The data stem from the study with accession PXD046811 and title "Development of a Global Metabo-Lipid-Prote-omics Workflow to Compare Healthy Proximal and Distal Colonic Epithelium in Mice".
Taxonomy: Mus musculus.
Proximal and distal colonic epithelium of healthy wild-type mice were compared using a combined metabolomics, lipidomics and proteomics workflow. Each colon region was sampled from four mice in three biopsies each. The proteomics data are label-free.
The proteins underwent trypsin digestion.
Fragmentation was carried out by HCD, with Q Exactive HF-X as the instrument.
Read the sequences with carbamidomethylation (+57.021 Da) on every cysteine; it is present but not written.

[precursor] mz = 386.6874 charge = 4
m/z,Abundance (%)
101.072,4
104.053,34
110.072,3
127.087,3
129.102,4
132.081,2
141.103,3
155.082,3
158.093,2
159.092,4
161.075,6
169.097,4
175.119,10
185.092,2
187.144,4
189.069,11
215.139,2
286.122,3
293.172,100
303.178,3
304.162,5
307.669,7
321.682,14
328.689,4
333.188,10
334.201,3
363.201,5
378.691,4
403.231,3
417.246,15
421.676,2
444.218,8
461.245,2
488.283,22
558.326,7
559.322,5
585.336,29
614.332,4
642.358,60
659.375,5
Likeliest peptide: WMYHHSQLQGTR
Match confidence: 90%
Molecular formula: C68H98N22O18S | Precursor mass error: +3.5 ppm | Matched intensity: 19% | Bonds covered: 4 of 11 | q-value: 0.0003 | Organism: Mus musculus | Neutral mass: 1542.720 Da | Order not shown by the fragments: W1-S6, Q7-L8, G10-T11
Ion assignments:
101.072 immonium Q
104.053 immonium M
110.072 immonium H
158.093 y1-NH3
159.092 immonium W
175.119 y1
333.188 y3
421.676 b6^2
444.218 y4-NH3
461.245 y4
Probably mixed in: MGPAIER (2+), giving b2 189.069, b3 286.122, y2 304.162, y3 417.246, y4 488.283, y5 585.336, y6 642.358